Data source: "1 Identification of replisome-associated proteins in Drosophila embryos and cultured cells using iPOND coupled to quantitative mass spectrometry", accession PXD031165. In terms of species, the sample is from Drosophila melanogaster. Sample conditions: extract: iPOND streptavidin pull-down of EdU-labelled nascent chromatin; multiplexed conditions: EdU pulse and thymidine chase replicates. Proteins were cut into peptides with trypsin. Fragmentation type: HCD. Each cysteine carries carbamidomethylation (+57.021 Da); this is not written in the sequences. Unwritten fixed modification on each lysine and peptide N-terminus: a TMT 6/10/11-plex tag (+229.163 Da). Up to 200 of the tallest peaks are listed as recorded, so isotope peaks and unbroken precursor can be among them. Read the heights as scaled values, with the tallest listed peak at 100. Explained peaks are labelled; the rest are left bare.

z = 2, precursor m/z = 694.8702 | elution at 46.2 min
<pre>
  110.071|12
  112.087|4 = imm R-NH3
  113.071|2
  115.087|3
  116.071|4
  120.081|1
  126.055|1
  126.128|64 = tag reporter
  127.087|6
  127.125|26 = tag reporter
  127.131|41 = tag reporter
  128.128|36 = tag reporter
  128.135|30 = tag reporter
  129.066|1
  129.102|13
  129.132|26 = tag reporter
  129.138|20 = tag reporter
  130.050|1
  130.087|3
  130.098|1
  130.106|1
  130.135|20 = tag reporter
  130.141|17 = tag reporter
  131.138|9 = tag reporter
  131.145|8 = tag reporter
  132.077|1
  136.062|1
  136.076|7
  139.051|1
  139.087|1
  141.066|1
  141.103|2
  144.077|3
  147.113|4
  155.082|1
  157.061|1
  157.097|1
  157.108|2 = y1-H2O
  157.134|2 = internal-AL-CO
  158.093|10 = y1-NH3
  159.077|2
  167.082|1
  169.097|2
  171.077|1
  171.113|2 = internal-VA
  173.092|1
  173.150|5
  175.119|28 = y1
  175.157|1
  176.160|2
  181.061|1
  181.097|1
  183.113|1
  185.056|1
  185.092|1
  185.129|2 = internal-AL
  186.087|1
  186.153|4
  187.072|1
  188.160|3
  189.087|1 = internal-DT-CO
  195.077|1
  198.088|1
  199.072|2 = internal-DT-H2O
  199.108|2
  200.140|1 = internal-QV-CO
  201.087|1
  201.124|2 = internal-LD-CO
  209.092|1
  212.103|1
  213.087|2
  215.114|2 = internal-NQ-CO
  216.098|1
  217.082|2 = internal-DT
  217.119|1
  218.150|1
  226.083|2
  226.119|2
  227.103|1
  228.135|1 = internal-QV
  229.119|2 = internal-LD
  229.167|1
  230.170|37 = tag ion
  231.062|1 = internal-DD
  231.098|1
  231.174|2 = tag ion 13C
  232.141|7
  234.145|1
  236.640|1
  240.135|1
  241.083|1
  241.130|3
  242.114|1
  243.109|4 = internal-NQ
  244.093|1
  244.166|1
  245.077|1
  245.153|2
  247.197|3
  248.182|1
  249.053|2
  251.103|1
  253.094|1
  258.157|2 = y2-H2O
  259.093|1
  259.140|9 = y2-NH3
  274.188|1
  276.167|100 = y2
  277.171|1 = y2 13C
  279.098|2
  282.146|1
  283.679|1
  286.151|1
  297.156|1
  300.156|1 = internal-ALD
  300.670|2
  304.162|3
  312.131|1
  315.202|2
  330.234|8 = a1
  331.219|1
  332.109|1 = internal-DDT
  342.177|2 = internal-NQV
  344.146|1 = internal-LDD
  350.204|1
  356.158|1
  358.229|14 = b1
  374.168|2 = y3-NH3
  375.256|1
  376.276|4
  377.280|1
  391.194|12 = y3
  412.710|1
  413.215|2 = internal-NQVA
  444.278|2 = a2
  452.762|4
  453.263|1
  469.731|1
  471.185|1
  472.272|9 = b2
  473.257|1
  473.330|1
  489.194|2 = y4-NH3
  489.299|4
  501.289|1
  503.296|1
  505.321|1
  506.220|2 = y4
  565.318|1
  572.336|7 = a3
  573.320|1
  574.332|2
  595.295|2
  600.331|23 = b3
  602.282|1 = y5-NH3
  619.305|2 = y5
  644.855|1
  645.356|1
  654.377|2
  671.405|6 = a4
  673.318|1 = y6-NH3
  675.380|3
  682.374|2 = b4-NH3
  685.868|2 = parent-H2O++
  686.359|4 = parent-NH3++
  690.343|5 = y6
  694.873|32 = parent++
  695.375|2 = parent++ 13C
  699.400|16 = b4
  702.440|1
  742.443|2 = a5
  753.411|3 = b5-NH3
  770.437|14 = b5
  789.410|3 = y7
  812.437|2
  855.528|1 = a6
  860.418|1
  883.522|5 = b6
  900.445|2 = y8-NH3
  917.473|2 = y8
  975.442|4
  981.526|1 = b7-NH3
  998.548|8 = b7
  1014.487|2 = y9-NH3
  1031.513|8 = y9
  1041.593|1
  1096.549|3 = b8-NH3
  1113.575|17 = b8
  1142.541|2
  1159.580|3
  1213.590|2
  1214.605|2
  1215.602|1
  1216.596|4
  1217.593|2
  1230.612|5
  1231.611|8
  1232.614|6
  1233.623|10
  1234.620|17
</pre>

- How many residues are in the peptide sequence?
  Residue count: 10.

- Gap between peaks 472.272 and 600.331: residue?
  The difference is 128.059, which corresponds to glutamine (Q), residue mass 128.059.

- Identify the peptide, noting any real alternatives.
  QNQVALDDTR
Estimated probability: 0.99

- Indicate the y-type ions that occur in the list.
  y1, y2, y3, y4, y5, y6, y7, y8 and y9.

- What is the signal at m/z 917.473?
  What appears at m/z 917.473 is y8, namely the last 8 residues (QVALDDTR), charge 1+.